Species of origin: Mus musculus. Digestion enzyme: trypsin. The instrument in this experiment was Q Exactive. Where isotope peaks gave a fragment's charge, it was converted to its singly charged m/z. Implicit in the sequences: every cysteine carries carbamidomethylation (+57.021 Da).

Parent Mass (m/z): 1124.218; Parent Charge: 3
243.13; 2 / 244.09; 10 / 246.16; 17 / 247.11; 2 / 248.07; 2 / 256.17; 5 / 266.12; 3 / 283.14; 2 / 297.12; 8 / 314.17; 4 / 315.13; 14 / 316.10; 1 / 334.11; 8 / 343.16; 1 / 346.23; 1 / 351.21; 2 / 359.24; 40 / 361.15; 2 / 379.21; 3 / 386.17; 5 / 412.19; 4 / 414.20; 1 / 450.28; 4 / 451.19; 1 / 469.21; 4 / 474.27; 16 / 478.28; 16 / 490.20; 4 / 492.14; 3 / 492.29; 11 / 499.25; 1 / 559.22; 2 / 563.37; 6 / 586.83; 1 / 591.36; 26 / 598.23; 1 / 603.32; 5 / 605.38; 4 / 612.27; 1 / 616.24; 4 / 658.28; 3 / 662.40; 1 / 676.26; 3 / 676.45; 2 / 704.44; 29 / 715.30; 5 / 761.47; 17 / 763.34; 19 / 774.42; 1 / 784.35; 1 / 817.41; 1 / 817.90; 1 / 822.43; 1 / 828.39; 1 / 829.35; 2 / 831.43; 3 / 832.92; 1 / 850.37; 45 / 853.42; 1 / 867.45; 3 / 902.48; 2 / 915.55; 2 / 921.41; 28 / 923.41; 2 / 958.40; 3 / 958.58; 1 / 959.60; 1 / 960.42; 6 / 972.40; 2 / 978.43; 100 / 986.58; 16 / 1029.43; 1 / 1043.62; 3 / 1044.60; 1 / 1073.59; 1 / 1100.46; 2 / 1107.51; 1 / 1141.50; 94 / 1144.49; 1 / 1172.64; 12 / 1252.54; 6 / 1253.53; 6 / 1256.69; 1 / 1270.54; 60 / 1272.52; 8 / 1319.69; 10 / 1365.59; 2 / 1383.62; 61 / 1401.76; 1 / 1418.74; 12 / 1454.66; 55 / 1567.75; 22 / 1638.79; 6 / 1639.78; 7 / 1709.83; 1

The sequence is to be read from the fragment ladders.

Since the precursor at m/z 1124.218 has charge 3+, its neutral mass is 3369.632 Da.

y series from the C-terminal end, starting value H2O + H+ (19.018):
y2 246.16: +227.14 = a gap, perhaps A + R, or L/I + N, or Q + V
y3 359.24: +113.08 = L/I
y4 474.27: +115.03 = D
y5 603.32: +129.05 = E
y6 763.34: +160.02 = C(+57.02)
y7 850.37: +87.03 = S
y8 921.41: +71.04 = A
y9 978.43: +57.02 = G
y10 1141.50: +163.07 = Y
y11 1270.54: +129.04 = E
y12 1383.62: +113.08 = L/I
y13 1454.66: +71.04 = A
y14 1567.75: +113.09 = L/I
y15 1638.79: +71.04 = A
y16 1709.83: +71.04 = A
Spacing between the final y ion and MH+: 1660.81 = an unassigned stretch

b fragments, read from the N-terminus, starting with one proton (1.007):
b? 478.28: +477.27 = an unassigned stretch
b? 591.36: +113.08 = L/I
b? 704.44: +113.08 = L/I
b? 761.47: +57.03 = G
b? 915.55: +154.08 = a gap, perhaps G + P
b? 986.58: +71.03 = A
b? 1172.64: +186.06 = a gap, perhaps W, or A + D, or E + G
b? 1319.69: +147.05 = M(+15.99)
b? 1418.74: +99.05 = V

Between the cleavages of b 1418.74 and y 1709.83, by the precursor mass: 243.08 = a gap, perhaps D + Q, or E + N

These singly charged ions give only part of the sequence: {477.27}LLG{154.08}A{186.06}M(+15.99)V{243.08}AALALEYGASCEDL{227.14}. Any L could be I.

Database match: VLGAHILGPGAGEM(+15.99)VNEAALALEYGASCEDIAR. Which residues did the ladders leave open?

477.27 = VLGAH (calculated 477.270)
154.08 = PG (calculated 154.074)
186.06 = GE (calculated 186.064)
243.08 = NE (calculated 243.086)
227.14 = AR (calculated 227.138)
The peptide's calculated mass is 3369.633 Da.

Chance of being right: 0.99
What each peak is: y2 (246.16) | y3 (359.24) | y4 (474.27) | y5 (603.32) | y6 (763.34) | y7 (850.37) | y8 (921.41) | y9 (978.43) | y10 (1141.50) | y11 (1270.54) | y12 (1383.62) | y13 (1454.66) | y14 (1567.75) | y15 (1638.79) | y16 (1709.83) | b5 (478.28) | b6 (591.36) | b7 (704.44) | b8 (761.47) | b10 (915.55) | b11 (986.58) | b13 (1172.64) | b13++ (586.83) | b14 (1319.69) | b15 (1418.74) | b17++ (831.43) | y9-H2O (960.42) | y11-H2O (1252.54) | y11-NH3 (1253.53) | a5 (450.28) | a6 (563.37) | a7 (676.45) | int(LE) (243.13) | int(NE) (244.09) | int(M(+15.99)V) (247.11) | int(SC) (248.07) | int(AAL) (256.17) | int(GAH) (266.12) | int(GPGA) (283.14) | int(NEA-H2O) (297.12) | int(ALE) (314.17) | int(NEA) (315.13) | int(GEM(+15.99)-H2O) (316.10) | int(GEM(+15.99)) (334.11) | int(VNE) (343.16) | int(M(+15.99)VN) (361.15) | int(LGAH) (379.21) | int(NEAA) (386.17) | int(PGAGE) (412.19) | int(VNEA) (414.20) | int(EM(+15.99)VN) (490.20) | int(SCED) (492.14) | int(PGAGEM(+15.99)) (559.22) | y15 M+1 (1639.78)